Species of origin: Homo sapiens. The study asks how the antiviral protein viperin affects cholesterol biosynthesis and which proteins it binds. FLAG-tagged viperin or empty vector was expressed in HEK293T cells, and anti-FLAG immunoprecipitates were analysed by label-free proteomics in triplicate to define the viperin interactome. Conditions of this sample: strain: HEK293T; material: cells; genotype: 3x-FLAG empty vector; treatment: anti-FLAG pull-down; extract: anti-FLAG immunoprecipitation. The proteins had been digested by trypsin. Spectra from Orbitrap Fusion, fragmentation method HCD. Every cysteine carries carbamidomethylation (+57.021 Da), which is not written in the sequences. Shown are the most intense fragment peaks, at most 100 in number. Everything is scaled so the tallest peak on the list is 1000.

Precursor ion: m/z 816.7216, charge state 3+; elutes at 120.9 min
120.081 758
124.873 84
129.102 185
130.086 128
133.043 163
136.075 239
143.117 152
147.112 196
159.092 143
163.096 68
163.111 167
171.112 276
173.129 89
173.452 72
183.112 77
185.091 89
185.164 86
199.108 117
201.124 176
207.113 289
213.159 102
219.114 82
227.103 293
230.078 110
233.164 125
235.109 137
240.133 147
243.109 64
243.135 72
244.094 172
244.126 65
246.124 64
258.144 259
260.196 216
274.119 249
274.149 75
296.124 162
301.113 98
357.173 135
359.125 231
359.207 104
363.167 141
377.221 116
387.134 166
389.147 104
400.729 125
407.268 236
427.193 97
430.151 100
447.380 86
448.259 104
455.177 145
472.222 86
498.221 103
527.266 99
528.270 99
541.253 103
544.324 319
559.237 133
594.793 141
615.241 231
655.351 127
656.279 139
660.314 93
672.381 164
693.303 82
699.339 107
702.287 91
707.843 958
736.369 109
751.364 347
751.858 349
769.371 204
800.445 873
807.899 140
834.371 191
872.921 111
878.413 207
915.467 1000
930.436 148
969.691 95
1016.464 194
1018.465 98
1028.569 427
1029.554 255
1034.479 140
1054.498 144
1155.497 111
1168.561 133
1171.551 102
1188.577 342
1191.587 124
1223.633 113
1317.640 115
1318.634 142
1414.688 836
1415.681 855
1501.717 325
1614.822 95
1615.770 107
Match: LGSFADNELSPECLDGAQHFLK
Confidence in the match: 99%
Modifications: only the fixed ones
Elemental formula: C107H162N28O36S
Monoisotopic mass: 2447.1427 Da
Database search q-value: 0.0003
Neutral mass: 2447.143 Da
Specificity: one end was not made by the enzyme
Explained peaks: y8 915.467 | y12^2 707.843 | y7 800.445 | y12+i 1415.681 | y12 1414.688 | F immonium 120.081 | y9 1028.569 | y13^2 751.364 | y10 1188.577 | y13 1501.717 | y4 544.324 | internal-PE 227.103 | internal-SF-CO 207.113 | b2 171.112 | b3 258.144 | y3 407.268 | internal-PECLD 615.241 | y2 260.196 | y1 147.112 | b10-H2O 1016.464 | b8 834.371 | y1-H2O 129.102 | internal-LS 201.124 | internal-NE 244.094 | internal-PEC 387.134 | y5 672.381 | C(cam) immonium 133.043 | a2 143.117 | b9-NH3 930.436 | b3-H2O 240.133 | y11+i 1318.634 | internal-GSFA 363.167 | y10^2 594.793 | b10 1034.479 | y14^2 807.899 | internal-SF 235.109 | y1-NH3 130.086 | y5-NH3 655.351 | y7^2 400.729 | internal-PE-CO 199.108 | y11 1317.640 | internal-DN 230.078 | y12-NH3^2 699.339 | internal-CLD 389.147 | y10-NH3 1171.551 | internal-ADN 301.113 | y14 1614.822 | internal-LS-CO 173.129 | internal-SP 185.091 | internal-FA 219.114 | internal-LS-H2O 183.112 | internal-EL 243.135